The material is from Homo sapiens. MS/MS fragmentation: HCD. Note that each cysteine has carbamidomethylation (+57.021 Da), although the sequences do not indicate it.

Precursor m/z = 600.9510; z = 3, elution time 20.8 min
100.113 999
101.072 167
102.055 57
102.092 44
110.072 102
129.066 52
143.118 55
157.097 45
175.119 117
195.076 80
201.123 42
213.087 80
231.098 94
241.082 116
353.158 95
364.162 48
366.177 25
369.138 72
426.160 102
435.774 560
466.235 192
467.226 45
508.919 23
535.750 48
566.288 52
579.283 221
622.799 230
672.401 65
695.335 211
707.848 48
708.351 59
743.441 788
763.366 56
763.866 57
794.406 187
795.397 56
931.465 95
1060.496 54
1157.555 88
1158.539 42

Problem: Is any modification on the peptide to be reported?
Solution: Nope.

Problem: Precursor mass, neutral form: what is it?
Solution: It is 1799.831 Da, since (m/z − 1.00728) × 3 gives that value.

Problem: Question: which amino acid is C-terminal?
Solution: Arginine, written R.

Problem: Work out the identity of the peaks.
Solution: {"y1": 175.119, "y3": 467.226, "y4": 566.288, "y5": 695.335, "y6": 794.406, "y7": 931.465, "y7^2": 466.235, "y8": 1060.496, "y9": 1157.555, "y9^2": 579.283, "y10^2": 622.799, "y12^2": 707.848, "y13-NH3^2": 763.366, "b2-H2O": 241.082, "b3-H2O": 369.138, "b4-H2O": 426.160, "a1": 102.055, "a2": 231.098, "internal-PEH": 364.162, "internal-EHV": 366.177, "Q immonium": 101.072, "H immonium": 110.072, "y12^2+i": 708.351, "y13-NH3^2+i": 763.866}

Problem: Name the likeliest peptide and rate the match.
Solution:
  EEQGLSPEHVEVYER (confidence 99%)

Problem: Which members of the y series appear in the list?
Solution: y1, y3, y4, y5, y6, y7, y8, y9, y10 and y12.